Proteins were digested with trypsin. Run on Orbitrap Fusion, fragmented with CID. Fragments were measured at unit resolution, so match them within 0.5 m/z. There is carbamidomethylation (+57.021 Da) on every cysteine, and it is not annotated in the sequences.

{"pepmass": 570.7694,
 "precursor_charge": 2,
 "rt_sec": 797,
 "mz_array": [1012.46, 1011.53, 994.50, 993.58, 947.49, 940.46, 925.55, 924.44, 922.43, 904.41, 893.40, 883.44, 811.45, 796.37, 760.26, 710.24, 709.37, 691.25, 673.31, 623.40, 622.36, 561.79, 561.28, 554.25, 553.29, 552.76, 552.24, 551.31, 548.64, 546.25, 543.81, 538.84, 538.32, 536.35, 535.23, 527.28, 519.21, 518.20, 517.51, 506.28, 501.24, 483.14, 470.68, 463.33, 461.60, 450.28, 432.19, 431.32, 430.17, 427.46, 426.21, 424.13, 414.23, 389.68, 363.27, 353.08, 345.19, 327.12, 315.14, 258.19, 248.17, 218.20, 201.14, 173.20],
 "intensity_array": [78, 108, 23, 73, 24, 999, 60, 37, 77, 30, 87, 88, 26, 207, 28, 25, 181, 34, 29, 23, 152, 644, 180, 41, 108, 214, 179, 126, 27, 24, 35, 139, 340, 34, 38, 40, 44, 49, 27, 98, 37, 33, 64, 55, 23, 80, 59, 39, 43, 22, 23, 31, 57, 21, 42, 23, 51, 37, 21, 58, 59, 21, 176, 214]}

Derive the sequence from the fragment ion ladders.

The precursor's neutral mass is 1139.524 Da, given m/z 570.7694 and charge 2+.

y ladder (C-terminus first), start = water + proton (19.018):
y2 248.17: +229.15 = a gap that could be D + N, or K/Q + T
y3 363.27: +115.10 = D
y4 450.28: +87.01 = S
y5 551.31: +101.03 = T
y6 622.36: +71.05 = A
y7 709.37: +87.01 = S
y8 796.37: +87.00 = S
y9 883.44: +87.07 = S
y10 940.46: +57.02 = G
Interval from the last y ion to the full peptide (MH+): 200.07 = a gap that could be A + E, or L/I + S, or T + V

b series read N-terminus first; origin at a proton (1.007):
b2 201.14: +200.13 = a gap that could be A + E, or L/I + S, or T + V
b3 258.19: +57.05 = G
b? 893.40: +635.21 = an unresolved gap
b? 994.50: +101.10 = T
Last b ion to whole peptide (MH+, less water): 128.02 = K/Q

What the steps support is [200.13]GSSSATSDT(K/Q); they leave the rest open.

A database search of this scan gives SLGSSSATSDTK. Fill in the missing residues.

- SL: calculated 200.116, observed 200.13
Calculated mass 1139.531 Da; observed 1139.524 Da.

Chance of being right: 0.99
Explained peaks:
a2: 173.20
b2: 201.14
y2: 248.17
b3: 258.19
b4-H2O: 327.12
y3: 363.27
b5-H2O: 414.23
y4: 450.28
b6-H2O: 501.24
y11^2+: 527.28
y5: 551.31
prec-H2O^2+: 561.79
y6: 622.36
y6 isotope: 623.40
b8-H2O: 673.31
y7: 709.37
y7 isotope: 710.24
y8: 796.37
y9: 883.44
b10: 893.40
y10-H2O: 922.43
y10: 940.46
b11: 994.50